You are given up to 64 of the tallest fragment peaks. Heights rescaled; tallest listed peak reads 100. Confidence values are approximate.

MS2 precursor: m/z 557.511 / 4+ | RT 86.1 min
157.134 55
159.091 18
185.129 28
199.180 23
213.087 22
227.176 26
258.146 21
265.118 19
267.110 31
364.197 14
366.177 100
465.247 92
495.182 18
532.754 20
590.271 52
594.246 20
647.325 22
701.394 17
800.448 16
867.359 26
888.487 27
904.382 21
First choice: EHVVPDEEIDSGRMDELEK - 90%
PTMs: none | Molecular formula: C92H147N25O37S | Calculated mass: 2226.0110 Da | Intensity explained: 49% | Backbone bonds with an ion: 5 of 18 | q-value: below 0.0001 | Source protein: AO13 ankyrin (unc-44, Q17343) | Organism: Caenorhabditis elegans | Stretches of unproven order: E1-H2, P5-I9, S11-K19
Fragment annotation:
213.087  int(PD)
258.146  y2-18
267.110  b2
366.177  b3
465.247  b4
532.754  y9^2
590.271  y10^2

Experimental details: The sample analysed here came from Caenorhabditis elegans. The sample: material: whole animals, neuronal proteins labelled by TurboID; genotype: pan-neuronal pkc-1(A160E) gain of function; pan-neuronal TurboID; time: young adult; extract: streptavidin-enriched proteins, total peptides. The digest was prepared with trypsin. Peptides were fragmented with HCD and the spectra were recorded on Q Exactive HF.